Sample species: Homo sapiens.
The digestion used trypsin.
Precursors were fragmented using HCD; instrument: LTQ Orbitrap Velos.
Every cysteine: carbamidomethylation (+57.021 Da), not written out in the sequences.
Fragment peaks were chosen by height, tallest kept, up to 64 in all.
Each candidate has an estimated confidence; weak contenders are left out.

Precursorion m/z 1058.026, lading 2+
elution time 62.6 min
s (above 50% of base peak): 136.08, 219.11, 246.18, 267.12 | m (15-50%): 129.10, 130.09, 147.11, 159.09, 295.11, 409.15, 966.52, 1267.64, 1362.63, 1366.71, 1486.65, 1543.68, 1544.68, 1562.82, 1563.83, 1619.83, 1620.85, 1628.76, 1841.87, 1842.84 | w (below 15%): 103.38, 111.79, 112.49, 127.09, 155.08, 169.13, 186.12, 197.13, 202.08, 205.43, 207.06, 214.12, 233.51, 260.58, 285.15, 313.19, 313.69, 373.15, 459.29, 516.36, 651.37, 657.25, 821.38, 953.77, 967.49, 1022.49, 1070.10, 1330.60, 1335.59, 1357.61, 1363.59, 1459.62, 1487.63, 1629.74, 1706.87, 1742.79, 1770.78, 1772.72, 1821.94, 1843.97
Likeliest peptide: YMNSGPVVAMVWEGLNVVK with a sodium ion in place of a proton (+21.982 Da) (unlocalised) [highly likely, 90%]
Ions assigned: int GP-28 (127.09), y1-18 (129.10), y1-17 (130.09), imm Y (136.08), y1 (147.11), int GP (155.08), imm W (159.09), int PV-28 (169.13), int NV-28 (186.12), int PV (197.13), int NS (202.08), int NV (214.12), y2 (246.18), a2 (267.12), int GLN (285.15), b2 (295.11), int NVV (313.19), b3 (409.15), y4 (459.29), y8 (966.52), y18-18^2 (967.49), y11 (1267.64), y12 (1366.71), b13 (1486.65), b14 (1543.68), b14 13C (1544.68), y14 (1562.82), y14 13C (1563.83), y15 (1619.83), y16 (1706.87), a16 (1742.79), b16 (1770.78)